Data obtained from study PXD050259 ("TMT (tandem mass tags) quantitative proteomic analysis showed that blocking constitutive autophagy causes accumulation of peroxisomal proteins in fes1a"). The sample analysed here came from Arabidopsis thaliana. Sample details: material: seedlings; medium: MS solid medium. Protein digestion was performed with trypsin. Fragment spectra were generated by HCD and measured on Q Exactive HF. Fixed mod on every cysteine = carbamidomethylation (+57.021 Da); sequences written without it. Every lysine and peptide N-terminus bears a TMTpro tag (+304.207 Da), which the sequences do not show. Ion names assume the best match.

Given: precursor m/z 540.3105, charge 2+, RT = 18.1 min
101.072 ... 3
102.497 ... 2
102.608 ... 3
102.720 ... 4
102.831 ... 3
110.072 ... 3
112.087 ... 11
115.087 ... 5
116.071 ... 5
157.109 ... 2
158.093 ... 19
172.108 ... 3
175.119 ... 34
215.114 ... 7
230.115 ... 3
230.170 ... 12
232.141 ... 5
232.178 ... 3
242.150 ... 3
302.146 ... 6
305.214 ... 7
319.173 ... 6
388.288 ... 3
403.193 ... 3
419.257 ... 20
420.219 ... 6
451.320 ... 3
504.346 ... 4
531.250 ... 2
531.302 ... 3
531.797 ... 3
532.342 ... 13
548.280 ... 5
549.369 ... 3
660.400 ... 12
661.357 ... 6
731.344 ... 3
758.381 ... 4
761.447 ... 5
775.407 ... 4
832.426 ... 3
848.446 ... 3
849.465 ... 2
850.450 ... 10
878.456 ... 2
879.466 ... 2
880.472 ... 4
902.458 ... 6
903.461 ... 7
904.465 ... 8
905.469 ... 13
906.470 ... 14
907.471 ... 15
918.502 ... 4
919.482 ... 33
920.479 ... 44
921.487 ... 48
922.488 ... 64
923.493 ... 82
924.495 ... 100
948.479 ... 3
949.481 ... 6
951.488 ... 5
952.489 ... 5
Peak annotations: 175.119 (y1+ +R), 232.141 (y2+ +G), 319.173 (y3+ +S), 420.219 (y4+ +T), 548.280 (y5+ +Q), 661.357 (y6+ +L), 419.257 (b1+ +N), 532.342 (b2+ +L), 660.400 (b3+ +Q), 761.447 (b4+ +T), 157.109 (y1-H2O+), 158.093 (y1-NH3+), 215.114 (y2-NH3+), 302.146 (y3-NH3+), 403.193 (y4-NH3+), 531.250 (y5-NH3+), 504.346 (a2+), 531.302 (precursor-H2O++), 531.797 (precursor-NH3++), 101.072 (immonium Q), 112.087 (immonium R-NH3), 305.214 (cleaved tag)
Peptide call: NLQTSGR [confident]
PTMs: only the fixed ones
Chemical formula: C38[13C]7H79N13[15N]2O15
Calculated monoisotopic mass: 1078.6056 Da
Precursor error: +0.8 ppm
Share of listed intensity explained: 25%
Bonds covered: 6 of 6